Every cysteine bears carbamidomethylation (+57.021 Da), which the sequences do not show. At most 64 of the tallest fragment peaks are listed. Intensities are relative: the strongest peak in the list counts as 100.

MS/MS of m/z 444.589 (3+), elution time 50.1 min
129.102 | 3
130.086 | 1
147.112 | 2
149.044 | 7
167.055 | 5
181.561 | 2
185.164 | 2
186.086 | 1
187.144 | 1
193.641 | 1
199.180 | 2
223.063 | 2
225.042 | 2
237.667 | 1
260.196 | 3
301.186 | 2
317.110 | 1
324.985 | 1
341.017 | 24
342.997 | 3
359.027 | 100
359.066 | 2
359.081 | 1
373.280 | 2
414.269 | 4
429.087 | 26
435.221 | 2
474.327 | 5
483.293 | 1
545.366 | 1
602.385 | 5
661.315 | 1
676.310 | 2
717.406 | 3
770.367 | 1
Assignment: KATISNDGATILK (confidence 99%)
Modifications: none
Backbone bonds with an ion: 9 of 12
Species: Mus musculus
Measured neutral mass: 1330.745 Da
Cleavage: one end was not made by the enzyme
Order not fixed by the main ion series: K1-T3, S5-N6
Fragment assignments:
129.102,y1-H2O+
130.086,y1-NH3+
147.112,y1+
187.144,y3++
237.667,y4++
260.196,y2+
301.186,b3+
373.280,y3+
414.269,b4+
474.327,y4+
483.293,b5-H2O+
545.366,y5+
602.385,y6+
717.406,y7+
770.367,b8-NH3+

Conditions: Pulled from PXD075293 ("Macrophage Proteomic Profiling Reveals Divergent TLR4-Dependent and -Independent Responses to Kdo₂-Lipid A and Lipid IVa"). Sample organism: Mus musculus. Sample details: strain: immortalized bone-marrow-derived macrophages (iBMDM); material: cells; genotype: AOAH knockout; treatment: Pam3CSK4 priming then transfected Kdo2-lipid A (double stimulation); time: 6 h priming then 24 h transfection. Proteolysis: trypsin. Spectra were recorded on LTQ Orbitrap Elite using HCD fragmentation.